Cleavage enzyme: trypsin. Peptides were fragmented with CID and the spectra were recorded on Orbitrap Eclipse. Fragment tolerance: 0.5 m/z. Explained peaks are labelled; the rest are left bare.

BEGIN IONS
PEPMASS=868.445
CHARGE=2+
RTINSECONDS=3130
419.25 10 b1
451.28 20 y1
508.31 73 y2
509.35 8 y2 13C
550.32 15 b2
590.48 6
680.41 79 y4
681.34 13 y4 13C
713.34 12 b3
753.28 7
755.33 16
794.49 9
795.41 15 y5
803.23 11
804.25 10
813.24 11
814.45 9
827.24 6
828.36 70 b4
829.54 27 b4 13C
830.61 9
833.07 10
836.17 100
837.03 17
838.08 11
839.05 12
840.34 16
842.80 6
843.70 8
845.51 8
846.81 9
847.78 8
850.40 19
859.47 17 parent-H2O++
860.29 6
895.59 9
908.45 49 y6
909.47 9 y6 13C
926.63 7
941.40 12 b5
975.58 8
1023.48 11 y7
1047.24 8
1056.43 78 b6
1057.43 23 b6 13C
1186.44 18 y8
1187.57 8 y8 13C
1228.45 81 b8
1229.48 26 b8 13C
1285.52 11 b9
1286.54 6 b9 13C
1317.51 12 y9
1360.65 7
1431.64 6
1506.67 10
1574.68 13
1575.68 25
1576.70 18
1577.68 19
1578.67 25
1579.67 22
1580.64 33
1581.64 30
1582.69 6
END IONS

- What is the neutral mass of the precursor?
  Neutral mass = 2 × (m/z − 1.00728) = 1734.875 Da.

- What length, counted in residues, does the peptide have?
  A total of 10 residues.

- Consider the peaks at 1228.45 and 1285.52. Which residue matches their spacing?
  Peak-to-peak difference 57.07; matches glycine (G), residue mass 57.02.

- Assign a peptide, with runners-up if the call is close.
  1. (tmtpro)-NMYDLDGDGK(tmtpro), 99%

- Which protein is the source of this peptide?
  Visinin-like protein 1 (VSNL1, P62760), residues 106 to 115.

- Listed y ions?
  y1, y2, y4, y5, y6, y7, y8 and y9.